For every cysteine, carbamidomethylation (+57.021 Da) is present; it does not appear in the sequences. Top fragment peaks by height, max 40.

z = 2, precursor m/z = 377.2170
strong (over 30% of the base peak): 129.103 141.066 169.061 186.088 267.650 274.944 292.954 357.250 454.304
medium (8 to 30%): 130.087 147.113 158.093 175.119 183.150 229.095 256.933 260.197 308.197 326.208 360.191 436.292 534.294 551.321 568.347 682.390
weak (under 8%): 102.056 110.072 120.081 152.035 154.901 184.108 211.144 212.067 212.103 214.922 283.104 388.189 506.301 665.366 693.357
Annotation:
- y1-H2O, 129.103
- y1-NH3, 130.087
- y1, 147.113
- a2, 158.093
- b2-NH3, 169.061
- PL-CO internal, 183.150
- NP-CO internal, 184.108
- b2, 186.088
- PL internal, 211.144
- NP internal, 212.103
- NN internal, 229.095
- y2, 260.197
- b3-NH3, 283.104
- PPL internal, 308.197
- y3, 357.250
- y4-H2O, 436.292
- y4, 454.304
- y5-NH3, 551.321
- y5, 568.347
- y6-NH3, 665.366
- y6, 682.390
Rank 1: ANNPPLK
Assignment confidence: firm
Mods: none; Elemental formula: C33H56N10O10; Precursor mass error: +1.8 ppm; From protein: Uncharacterized protein (D9Q98_008526, A0A9D4YU17); Protein's organism: Chlorella vulgaris; Observed mass: 752.419 Da

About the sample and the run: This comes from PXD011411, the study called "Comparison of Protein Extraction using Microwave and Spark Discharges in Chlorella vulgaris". Source organism: Chlorella vulgaris. Experimental condition: material: whole cells; treatment: spark discharge; extract: pellet; time: directly processed. Peptides were generated by digestion with trypsin. Peptides were fragmented with HCD and the spectra were recorded on Q Exactive.